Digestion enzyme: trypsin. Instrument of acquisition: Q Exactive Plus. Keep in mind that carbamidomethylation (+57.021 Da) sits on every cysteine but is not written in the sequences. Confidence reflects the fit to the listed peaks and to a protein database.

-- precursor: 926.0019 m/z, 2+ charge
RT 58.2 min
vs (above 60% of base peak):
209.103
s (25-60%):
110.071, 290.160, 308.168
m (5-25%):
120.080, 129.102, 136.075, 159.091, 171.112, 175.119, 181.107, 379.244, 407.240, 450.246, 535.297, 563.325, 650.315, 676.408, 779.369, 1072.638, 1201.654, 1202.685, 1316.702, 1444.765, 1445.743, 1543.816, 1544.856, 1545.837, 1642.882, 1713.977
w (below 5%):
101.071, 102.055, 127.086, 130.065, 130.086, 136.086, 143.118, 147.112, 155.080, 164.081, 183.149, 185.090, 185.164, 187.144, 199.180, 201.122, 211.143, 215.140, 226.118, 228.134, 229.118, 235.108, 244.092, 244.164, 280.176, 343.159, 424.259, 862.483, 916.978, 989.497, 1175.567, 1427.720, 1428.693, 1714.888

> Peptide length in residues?
15 residues in total.

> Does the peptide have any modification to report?
Nope.

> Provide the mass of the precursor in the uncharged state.
1849.989 Da, which is the difference m/z − 1.00728 multiplied by 2.

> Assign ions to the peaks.
175.12 y1 +R
450.25 y3 +FQ
563.33 y4 +I
676.41 y5 +I
862.48 y6 +W
1072.64 y8 +PL
1201.65 y9 +E
1316.70 y10 +D
1444.77 y11 +Q
1543.82 y12 +V
1642.88 y13 +V
209.10 b2 +HA
308.17 b3 +V
407.24 b4 +V
535.30 b5 +Q
650.32 b6 +D
779.37 b7 +E
989.50 b9 +PL
1175.57 b10 +W
1427.72 y11-NH3
290.16 b3-H2O
181.11 a2
280.18 a3
379.24 a4
916.98 parent-H2O²⁺
143.12 internal AV-CO
171.11 internal AV
183.15 internal PL-CO
211.14 internal PL
228.13 internal VQ
244.09 internal QD
343.16 internal VQD
101.07 imm. Q
102.06 imm. E
110.07 imm. H
120.08 imm. F
159.09 imm. W

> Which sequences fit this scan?
HAVVQDEPLWIIFQR - firm

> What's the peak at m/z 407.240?
The peak at m/z 407.240 belongs to b4, i.e. the first 4 residues (HAVV), charge 1+.

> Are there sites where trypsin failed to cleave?
Count: 0.

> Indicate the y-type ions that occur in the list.
y1, y3, y4, y5, y6, y8, y9, y10, y11, y12 and y13.

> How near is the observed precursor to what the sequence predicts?
The computed m/z is 925.9992; the error is therefore +2.9 ppm.